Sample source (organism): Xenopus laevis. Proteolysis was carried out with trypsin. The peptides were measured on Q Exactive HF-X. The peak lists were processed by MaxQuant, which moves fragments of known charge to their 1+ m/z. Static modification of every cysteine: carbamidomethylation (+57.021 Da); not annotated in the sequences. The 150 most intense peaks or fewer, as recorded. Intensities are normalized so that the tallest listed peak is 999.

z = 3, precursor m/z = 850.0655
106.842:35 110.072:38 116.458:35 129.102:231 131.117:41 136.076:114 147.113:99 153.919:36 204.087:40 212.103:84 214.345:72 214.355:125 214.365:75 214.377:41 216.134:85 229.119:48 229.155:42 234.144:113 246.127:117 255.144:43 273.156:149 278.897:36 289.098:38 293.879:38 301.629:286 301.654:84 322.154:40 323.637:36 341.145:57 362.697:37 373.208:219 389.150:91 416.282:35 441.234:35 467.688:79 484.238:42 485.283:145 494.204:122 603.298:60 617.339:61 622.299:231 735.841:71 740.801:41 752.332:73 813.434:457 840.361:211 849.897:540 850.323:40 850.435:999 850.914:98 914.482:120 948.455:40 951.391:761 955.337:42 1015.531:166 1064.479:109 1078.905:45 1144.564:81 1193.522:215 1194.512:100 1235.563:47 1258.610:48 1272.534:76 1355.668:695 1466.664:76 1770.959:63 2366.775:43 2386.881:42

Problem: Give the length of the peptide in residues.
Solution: The peptide has 23 residues.

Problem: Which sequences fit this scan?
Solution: TPNHDGSNQIEPNETTPLTEPEK - 99%

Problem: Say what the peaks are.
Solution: b9 at 951.391; y12 at 1355.668; y7 at 813.434; y1-H2O at 129.102; y3 at 373.208; b11 at 1193.522; y9 at 1015.531; y8 at 914.482; b10 at 1064.479; y1 at 147.113; internal PN at 212.103; y10 at 1144.564; b9-NH3^2+ at 467.688; y5 at 603.298; internal EPN at 341.145; y11 at 1258.610; y4-H2O at 484.238; imm H at 110.072; internal PLTE at 441.234

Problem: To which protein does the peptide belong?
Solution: Isoform 2 of Neural cell adhesion molecule 1-A (ncam1-a, P16170-2), residues 782 to 804.

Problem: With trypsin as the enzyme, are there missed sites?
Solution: No site was missed.